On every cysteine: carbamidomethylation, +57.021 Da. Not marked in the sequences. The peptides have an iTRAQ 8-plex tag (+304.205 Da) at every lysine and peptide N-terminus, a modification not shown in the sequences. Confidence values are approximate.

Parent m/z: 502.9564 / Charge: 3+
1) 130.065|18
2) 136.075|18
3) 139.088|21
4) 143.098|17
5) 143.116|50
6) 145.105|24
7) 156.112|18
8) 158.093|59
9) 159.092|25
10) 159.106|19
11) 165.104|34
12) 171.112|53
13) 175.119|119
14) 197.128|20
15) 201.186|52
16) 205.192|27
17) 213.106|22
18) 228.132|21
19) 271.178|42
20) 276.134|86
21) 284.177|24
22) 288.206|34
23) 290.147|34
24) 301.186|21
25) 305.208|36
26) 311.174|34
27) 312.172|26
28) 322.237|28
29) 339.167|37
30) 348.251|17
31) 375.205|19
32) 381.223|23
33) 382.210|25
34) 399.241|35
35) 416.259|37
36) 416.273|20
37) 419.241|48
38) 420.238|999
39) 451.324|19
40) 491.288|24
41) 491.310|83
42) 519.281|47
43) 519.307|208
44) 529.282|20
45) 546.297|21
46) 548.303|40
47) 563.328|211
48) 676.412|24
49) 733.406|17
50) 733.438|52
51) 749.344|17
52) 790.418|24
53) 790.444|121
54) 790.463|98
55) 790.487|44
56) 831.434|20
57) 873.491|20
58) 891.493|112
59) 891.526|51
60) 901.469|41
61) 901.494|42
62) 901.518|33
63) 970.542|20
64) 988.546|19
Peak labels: 420.238 (b1), 563.328 (y4), 519.307 (b2), 175.119 (y1), 891.493 (y8), 790.463 (y7), 276.134 (internal FQ), 491.310 (a2), 158.093 (y1-17), 171.112 (internal GI), 733.438 (y6), 143.116 (internal GI-28), 271.178 (y2-17), 416.259 (y3), 399.241 (y3-17), 288.206 (y2), 676.412 (y5), 228.132 (internal GGI), 546.297 (y4-17), 970.542 (y9-18), 197.128 (internal VP), 873.491 (y8-18), 375.205 (internal GGIF), 988.546 (y9)
Candidates: {"DVPTGGIFQLR": "almost certain"}
Formula: C61[13C]7H111N18[15N]O19
Calculated monoisotopic mass: 1505.8509 Da
Precursor mass error: -2.3 ppm
Cleavages seen: 10 of 10
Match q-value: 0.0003
Organism: Felis catus
Measured neutral mass: 1505.847 Da
Stretches of unproven order: none

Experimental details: organism=Felis catus. Sample details: time: 7 days post-infection. The proteins were cleaved with trypsin. Spectrometer: TripleTOF 5600.